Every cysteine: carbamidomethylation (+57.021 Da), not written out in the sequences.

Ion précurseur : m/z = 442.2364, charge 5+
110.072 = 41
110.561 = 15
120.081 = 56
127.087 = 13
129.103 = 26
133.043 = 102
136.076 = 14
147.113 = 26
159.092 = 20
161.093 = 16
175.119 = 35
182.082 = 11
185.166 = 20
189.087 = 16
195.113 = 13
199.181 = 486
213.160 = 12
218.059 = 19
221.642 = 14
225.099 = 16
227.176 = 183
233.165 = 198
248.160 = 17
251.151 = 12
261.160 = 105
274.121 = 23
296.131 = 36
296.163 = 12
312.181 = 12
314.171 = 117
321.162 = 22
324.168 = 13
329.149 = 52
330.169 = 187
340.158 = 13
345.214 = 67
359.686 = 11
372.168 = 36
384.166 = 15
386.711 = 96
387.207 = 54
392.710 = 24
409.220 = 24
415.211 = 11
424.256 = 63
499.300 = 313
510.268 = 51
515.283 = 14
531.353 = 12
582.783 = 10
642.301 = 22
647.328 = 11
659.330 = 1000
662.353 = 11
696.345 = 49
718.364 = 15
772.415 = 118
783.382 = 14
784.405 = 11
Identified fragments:
- y4, 510.268
- immonium H, 110.072
- y1, 175.119
- y7(2+), 409.220
- y6, 718.364
- immonium Y, 136.076
- y5(2+), 324.168
- b2, 251.151
- y5, 647.328
- y6(2+), 359.686
- b10(2+), 582.783
What it could be:
* IHHVGQHEPELLVAHAYTR, fairly confident, 90%
Modifications: none | Explained intensity: 6% | Bond coverage: 7 of 18 | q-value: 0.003 | Protein match: heme oxygenase (biliverdin-producing) (HMOX2, A0A8V0YZF8) | Taxon: Gallus gallus | Measured neutral mass: 2206.146 Da | Order taken from the database: I1-H2, H3-E10, A16-T18

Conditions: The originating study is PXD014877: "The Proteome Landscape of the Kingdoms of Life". The sample: organism: Gallus gallus; fraction: high-pH fraction 7. Proteins were proteolysed with trypsin. Mass spectrometer: Q Exactive. Fragmentation method: HCD.